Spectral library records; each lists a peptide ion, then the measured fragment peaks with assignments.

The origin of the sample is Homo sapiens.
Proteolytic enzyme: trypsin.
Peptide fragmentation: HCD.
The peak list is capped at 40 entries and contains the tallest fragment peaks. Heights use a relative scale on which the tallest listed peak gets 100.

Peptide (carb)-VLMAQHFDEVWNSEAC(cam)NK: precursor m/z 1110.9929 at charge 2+
129.102 23 y1-H2O
130.086 9 y1-NH3
133.043 10 immonium C(cam)
143.082 16 b1
159.092 18 immonium W
175.119 9
213.160 12
226.119 13
244.129 9 y2-NH3
256.166 100 b2
261.156 41 y2
275.080 9 int(C(cam)N)
285.135 10 int(HF)
316.169 9 int(LMA)
386.149 10
387.206 51 b3
404.160 12 y3-NH3
421.187 37 y3
458.244 28 b4
492.223 43 y4
628.273 20
708.301 24 y6
723.360 21 b6
739.308 8
805.320 10 y7-NH3
822.345 14 y7
870.433 9 b7
942.458 9
1008.421 33 y8
1067.540 17
1071.495 23
1093.514 22
1097.487 9
1107.502 12
1114.498 29 b9
1170.577 9
1213.567 23 b10
1351.558 15 y11
1498.629 21 y12
1635.684 14 y13
Assignment confidence: near certain, 99%

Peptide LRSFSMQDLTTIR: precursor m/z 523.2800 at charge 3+
120.081 7 immonium F
129.103 4
167.056 5
175.119 15 y1
201.124 6
210.080 6
215.138 5 int(LT)
218.150 5
244.092 4 int(QD)
284.009 12
288.203 12 y2
299.062 6
300.064 12
301.060 31
303.058 7
323.689 12
361.029 5
389.252 27 y3
414.733 11 y7-H2O 2+
418.037 5
419.035 15
445.278 7
446.863 7
481.817 11
486.969 5
490.300 100 y4
504.294 6 b4
504.978 6
573.314 16 b5-H2O
591.328 69 b5
603.386 36 y5
694.370 20 a6
700.397 5 y6-H2O
701.393 6
718.411 70 y6
722.368 41 b6
829.442 20 y7-NH3
846.469 19 y7
850.431 6 b7
965.453 37 b8
Assignment confidence: near certain, 99%